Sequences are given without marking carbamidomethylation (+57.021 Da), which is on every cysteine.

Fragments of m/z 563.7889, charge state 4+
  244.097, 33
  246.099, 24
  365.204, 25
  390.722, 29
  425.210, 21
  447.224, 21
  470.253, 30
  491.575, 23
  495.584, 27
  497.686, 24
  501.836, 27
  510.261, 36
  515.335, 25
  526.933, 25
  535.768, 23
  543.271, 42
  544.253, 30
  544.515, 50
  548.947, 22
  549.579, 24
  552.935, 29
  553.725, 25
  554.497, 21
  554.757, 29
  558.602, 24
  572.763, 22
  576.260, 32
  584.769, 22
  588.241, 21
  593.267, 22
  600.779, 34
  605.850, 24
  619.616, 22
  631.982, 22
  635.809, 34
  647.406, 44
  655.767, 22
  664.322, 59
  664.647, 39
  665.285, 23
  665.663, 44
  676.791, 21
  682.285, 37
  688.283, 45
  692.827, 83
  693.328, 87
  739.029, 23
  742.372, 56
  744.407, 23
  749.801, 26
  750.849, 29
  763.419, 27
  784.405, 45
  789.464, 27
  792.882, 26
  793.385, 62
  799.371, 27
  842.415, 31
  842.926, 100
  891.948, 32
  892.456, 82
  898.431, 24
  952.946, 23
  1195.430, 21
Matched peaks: 784.405: y7 | 635.809: y10++ +WHY | 692.827: y11++ +N | 742.372: y12++ +V | 792.882: y13++ +T | 842.415: y14++ +V | 891.948: y15++ +V | 470.253: b4 | 693.328: y11++ isotope
Putative peptide: IINEVVTVNWHYHTSGLNR - high
Modifications: none | Order not shown by the fragments: I1-E4, W10-Y12, H13-R19

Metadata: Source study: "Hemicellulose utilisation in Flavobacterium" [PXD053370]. The specimen is from Flavobacterium sp. F52. Recorded for this sample: strain: DSM2064 (UW101); material: whole cells; medium: minimal A medium with xyloglucan. Digestion enzyme: trypsin. The mass spectrometer used for acquisition was Orbitrap Fusion.